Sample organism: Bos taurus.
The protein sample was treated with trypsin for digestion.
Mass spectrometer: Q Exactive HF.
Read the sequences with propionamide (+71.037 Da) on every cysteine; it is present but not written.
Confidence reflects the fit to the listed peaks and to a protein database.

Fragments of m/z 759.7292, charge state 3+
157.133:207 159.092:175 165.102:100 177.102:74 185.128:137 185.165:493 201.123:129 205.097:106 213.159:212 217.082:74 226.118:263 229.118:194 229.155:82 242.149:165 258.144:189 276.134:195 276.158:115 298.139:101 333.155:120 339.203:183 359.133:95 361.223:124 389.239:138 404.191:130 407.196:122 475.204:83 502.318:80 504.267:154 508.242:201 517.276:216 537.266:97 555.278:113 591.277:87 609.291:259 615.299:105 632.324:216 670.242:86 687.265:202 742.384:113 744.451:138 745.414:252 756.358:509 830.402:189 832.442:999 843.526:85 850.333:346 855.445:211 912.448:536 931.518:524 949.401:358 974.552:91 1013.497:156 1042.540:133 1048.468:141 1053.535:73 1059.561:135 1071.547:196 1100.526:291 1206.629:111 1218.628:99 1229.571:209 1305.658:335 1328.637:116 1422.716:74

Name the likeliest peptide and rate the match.
AIGFQPQLSEFQVSLQDLEK (firm, 99%)

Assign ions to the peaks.
y7 at 832.442; y8 at 931.518; y6 at 745.414; b5 at 517.276; y5 at 632.324; a2 at 157.133; b10 at 1071.547; y2-18 at 258.144; int PQL at 339.203; b3 at 242.149; y4 at 504.267; y3 at 389.239; b2 at 185.128; y9 at 1059.561; y9-17 at 1042.540; int GFQ at 333.155; y2 at 276.158; b7 at 742.384; int PQLSE at 555.278; y10 at 1206.629; y5-17 at 615.299; b11 at 1218.628; y12 at 1422.716; b10-18 at 1053.535

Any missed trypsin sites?
No site was missed.

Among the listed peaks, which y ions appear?
y2, y3, y4, y5, y6, y7, y8, y9, y10 and y12.

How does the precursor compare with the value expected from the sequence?
Calculation gives m/z 759.7302, hence an error of -1.4 ppm.